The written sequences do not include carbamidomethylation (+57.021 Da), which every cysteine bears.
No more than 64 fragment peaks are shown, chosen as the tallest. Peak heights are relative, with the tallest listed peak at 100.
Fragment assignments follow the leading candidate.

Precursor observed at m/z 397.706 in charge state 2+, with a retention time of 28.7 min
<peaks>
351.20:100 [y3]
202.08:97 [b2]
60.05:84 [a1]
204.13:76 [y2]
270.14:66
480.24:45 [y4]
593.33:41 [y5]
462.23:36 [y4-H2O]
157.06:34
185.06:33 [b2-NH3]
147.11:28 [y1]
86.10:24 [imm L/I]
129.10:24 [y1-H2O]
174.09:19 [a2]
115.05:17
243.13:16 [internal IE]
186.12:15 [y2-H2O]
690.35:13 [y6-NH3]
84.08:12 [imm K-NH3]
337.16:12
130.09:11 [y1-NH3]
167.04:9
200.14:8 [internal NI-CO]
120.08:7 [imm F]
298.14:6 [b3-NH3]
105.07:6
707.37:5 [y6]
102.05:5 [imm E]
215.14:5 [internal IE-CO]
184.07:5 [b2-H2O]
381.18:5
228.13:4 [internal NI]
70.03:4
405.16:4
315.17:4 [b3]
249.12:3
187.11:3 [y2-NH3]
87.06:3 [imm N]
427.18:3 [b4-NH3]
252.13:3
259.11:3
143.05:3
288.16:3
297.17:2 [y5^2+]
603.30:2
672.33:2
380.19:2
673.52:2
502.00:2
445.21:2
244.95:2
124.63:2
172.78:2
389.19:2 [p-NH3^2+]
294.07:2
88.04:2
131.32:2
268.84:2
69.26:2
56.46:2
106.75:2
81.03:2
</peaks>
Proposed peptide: SNIEFGK
P(correct): 0.99
Molecular formula: C35H55N9O12
Backbone bonds with an ion: 6 of 6
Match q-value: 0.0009
Observed mass: 793.397 Da
Order taken from the database: none

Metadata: The sample under study is from Saccharomyces cerevisiae. TAP pull-down on IgG magnetic beads with benzonase, SDS-PAGE, Exo1-TAP band excised, in-gel trypsin/LysC digestion; nanoLC C18 91 min gradient, Q Exactive HF-X, top20 HCD DDA. Recorded for this sample: strain: VBD2070; material: meiotic cells; genotype: ndt80 deletion, Exo1-TAP, inducible CDC5; treatment: CDC5 induction; time: 8 h 15 min in meiosis (1 h 15 min after CDC5 induction); medium: sporulation medium; extract: Exo1-TAP pull-down, excised gel band. Peptides were generated by digestion with trypsin. The mass spectrometer used was Q Exactive HF-X, with HCD as the fragmentation method.